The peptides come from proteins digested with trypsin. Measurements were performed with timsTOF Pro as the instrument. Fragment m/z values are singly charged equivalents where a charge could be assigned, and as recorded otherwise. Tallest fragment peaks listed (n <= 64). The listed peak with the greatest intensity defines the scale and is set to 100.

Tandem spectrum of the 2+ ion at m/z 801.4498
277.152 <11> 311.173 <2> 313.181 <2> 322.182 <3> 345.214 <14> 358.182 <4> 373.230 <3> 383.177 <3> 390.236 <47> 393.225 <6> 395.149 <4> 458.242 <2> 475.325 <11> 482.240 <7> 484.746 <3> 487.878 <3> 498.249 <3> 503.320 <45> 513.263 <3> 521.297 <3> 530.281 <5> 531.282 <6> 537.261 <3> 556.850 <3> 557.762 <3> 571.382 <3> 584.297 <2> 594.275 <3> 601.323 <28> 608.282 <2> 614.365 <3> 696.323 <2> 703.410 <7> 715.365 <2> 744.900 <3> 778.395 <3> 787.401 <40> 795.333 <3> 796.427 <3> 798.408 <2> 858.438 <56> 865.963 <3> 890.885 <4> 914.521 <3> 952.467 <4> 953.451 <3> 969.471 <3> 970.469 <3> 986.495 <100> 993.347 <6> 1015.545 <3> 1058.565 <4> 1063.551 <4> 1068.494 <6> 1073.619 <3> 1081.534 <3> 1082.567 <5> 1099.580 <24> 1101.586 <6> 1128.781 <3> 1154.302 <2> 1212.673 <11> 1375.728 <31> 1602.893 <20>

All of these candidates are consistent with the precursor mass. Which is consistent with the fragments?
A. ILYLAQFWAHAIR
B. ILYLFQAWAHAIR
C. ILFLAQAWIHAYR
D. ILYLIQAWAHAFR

Answer D: ILYLIQAWAHAFR.

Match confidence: 99%
Assigned peaks: 322.182 y2+; 393.225 y3+; 530.281 y4+; 601.323 y5+; 787.401 y6+; 858.438 y7+; 986.495 y8+; 1099.580 y9+; 1212.673 y10+; 1375.728 y11+; 744.900 y12++; 390.236 b3+; 503.320 b4+; 513.263 y4-NH3+; 584.297 y5-NH3+; 969.471 y8-NH3+; 1082.567 y9-NH3+; 475.325 a4+; 970.469 y8-NH3+ 13C